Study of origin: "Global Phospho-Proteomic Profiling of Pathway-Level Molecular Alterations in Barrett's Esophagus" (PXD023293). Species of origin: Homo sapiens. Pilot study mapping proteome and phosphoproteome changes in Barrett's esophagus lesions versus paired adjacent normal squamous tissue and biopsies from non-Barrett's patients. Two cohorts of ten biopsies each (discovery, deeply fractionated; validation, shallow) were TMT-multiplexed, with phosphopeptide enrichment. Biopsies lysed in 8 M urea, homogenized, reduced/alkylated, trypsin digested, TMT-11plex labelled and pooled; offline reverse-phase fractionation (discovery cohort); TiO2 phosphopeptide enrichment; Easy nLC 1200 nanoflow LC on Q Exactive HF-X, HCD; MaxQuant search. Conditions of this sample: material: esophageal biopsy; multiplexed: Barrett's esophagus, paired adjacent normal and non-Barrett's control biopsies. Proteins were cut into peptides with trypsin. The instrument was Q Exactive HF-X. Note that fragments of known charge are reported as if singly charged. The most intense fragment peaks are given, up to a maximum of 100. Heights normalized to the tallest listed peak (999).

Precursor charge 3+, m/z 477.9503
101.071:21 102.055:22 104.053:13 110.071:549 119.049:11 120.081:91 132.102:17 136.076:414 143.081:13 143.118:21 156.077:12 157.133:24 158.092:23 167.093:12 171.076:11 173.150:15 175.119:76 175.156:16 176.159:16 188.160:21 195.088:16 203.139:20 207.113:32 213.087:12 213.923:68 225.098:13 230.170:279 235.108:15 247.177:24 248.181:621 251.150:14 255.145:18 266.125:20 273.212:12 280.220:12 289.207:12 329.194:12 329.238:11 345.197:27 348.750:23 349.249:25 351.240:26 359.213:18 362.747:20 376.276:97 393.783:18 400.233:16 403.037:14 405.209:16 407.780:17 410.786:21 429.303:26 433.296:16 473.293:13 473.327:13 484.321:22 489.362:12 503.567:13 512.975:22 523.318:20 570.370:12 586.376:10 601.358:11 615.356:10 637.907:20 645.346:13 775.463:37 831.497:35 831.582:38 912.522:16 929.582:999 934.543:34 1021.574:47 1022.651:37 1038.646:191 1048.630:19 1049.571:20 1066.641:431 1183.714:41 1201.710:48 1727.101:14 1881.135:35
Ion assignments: y1 +I (132.102), y2 +A (203.139), b2^2+ +[TMT6plex]-NK[TMT6plex] (351.240), b3^2+ +L (407.780), b4 +D (929.582), b5 +H (1066.641), b6^2+ +Y (615.356), b5-H2O (1048.630), a5 (1038.646), int. YA-CO (207.113), int. YA (235.108), int. K[TMT6plex]LD (586.376), imm(H) (110.071), imm(Y) (136.076), whole tag (230.170)
Possible sequences:
1. [TMT6plex]-NK[TMT6plex]LDHYAI	probable, 95%
Mods: a TMT 6/10/11-plex tag on the N-terminus and a TMT 6/10/11-plex tag on K2; Theoretical neutral mass: 1430.8287 Da; Precursor error: +0.2 ppm; Share of listed intensity explained: 58%; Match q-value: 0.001; From protein: Large ribosomal subunit protein uL23 (RPL23A, P62750); Position in protein: 69-76; Organism: Homo sapiens